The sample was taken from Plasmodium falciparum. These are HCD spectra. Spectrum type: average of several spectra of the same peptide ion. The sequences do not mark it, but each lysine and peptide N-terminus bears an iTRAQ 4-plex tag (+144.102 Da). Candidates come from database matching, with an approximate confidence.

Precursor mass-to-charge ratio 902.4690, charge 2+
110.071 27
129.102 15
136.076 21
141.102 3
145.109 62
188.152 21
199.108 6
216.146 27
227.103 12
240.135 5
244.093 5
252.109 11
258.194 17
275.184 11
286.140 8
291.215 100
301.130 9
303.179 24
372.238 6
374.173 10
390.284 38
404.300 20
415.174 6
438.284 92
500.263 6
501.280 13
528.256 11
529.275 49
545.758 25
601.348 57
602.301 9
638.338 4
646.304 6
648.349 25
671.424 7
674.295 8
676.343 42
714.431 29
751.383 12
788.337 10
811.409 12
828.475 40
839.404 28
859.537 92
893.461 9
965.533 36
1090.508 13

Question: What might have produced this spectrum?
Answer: ASPEFYHNLYFK, very high

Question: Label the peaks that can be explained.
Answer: H immonium 110.071; Y immonium 136.076; whole tag 145.109; a1 188.152; int PE-CO 199.108; b1 216.146; int PE 227.103; int HN 252.109; a2 275.184; y1 291.215; int YH 301.130; b2 303.179; a3 372.238; int PEF 374.173; int YHN 415.174; y2 438.284; a4 501.280; int YHNL 528.256; b4 529.275; b8²⁺ 545.758; y3 601.348; b9²⁺ 602.301; y8²⁺ 638.338; a5 648.349; int PEFYH 674.295; b5 676.343; y4 714.431; y10²⁺ 751.383; int PEFYHN 788.337; a6 811.409; y5 828.475; b6 839.404; prec-H2O²⁺ 893.461; y6 965.533; b8 1090.508

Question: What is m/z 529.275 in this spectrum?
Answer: The m/z 529.275 peak is b4, meaning the first 4 residues (ASPE), charge 1+.

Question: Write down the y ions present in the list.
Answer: y1, y2, y3, y4, y5, y6, y8 and y10.

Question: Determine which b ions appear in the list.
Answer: b1, b2, b4, b5, b6, b8 and b9.